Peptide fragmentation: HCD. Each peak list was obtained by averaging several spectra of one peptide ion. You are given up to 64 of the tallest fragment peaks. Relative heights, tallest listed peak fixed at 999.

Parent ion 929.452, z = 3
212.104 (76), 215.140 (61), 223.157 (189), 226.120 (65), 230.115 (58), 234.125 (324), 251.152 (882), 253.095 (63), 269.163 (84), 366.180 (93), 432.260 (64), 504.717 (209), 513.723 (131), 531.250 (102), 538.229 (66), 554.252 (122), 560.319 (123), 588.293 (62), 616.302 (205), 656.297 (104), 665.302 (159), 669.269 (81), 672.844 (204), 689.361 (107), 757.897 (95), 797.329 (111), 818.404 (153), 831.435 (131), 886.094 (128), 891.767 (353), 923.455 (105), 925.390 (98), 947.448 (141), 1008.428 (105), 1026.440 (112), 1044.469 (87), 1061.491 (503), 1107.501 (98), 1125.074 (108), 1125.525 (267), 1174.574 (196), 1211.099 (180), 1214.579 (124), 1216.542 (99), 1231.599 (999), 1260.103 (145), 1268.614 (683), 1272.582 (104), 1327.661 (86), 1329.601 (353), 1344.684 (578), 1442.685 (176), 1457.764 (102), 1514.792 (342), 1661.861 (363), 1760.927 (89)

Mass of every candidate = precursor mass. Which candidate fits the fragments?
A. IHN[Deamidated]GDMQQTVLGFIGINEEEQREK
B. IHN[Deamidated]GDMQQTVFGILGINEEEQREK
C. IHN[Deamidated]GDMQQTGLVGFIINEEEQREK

Selected: B, IHN[Deamidated]GDMQQTVFGILGINEEEQREK. Looking at matched b and y ions, we get 29 for A, 34 for B and 21 for C.

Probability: 99%
Peak identities: 432.260 y3 +REK; 560.319 y4 +Q; 689.361 y5 +E; 818.404 y6 +E; 947.448 y7 +E; 1061.491 y8 +N; 531.250 y8^2; 1174.574 y9 +I; 1231.599 y10 +G; 616.302 y10^2; 1344.684 y11 +L; 672.844 y11^2; 1457.764 y12 +I; 1514.792 y13 +G; 757.897 y13^2; 1661.861 y14 +F; 831.435 y14^2; 1760.927 y15 +V; 1125.074 y19^2; 1211.099 y21^2 +GD; 1268.614 y22^2 +N[Deamidated]; 891.767 y23^3 +H; 251.152 b2 +IH; 366.180 b3 +N[Deamidated]; 212.104 b4^2 +G; 538.229 b5 +D; 669.269 b6 +M; 797.329 b7 +Q; 925.390 b8 +Q; 1026.440 b9 +T; 513.723 b9^2; 1272.582 b11 +VF; 1329.601 b12 +G; 665.302 b12^2; 1442.685 b13 +I; 1044.469 y8-NH3; 1214.579 y10-NH3; 1327.661 y11-NH3; 1260.103 y22-NH3^2; 1008.428 b9-H2O; 504.717 b9-H2O^2; 1107.501 b10-H2O; 554.252 b10-H2O^2; 656.297 b12-H2O^2; 223.157 a2; 923.455 p-H2O^3; 230.115 internal QT; 253.095 internal HN[Deamidated]